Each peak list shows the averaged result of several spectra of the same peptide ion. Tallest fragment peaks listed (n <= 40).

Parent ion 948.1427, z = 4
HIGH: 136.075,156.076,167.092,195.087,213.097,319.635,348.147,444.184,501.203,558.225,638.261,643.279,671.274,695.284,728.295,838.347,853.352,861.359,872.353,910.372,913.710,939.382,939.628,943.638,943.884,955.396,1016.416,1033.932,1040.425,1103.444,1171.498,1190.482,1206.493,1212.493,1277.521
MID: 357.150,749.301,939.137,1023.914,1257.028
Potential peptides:
1) SSTRGQHGSGSGESSGFGHHESSSGQSSSYSQHGSGSGH - 0.90
PTMs: none | Formula: C148H217N55O64 | Calculated mass: 3788.5416 Da | Matched intensity: 58% | Bonds covered: 12 of 38
Fragment matches: y1 = 156.076, y2 = 213.097, y4 = 357.150, y5 = 444.184, y6 = 501.203, y7 = 638.261, y7^2 = 319.635, y9 = 853.352, y10 = 1016.416, y11 = 1103.444, y12 = 1190.482, y13 = 1277.521, b21^2 = 1033.932, b26^2 = 1257.028, b26^3 = 838.347, y2-H2O = 195.087, y8-NH3 = 749.301, precursor-H2O^4 = 943.638, precursor-NH3^4 = 943.884, Y immonium = 136.075

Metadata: Source species: Homo sapiens. Fragmentation mode: HCD.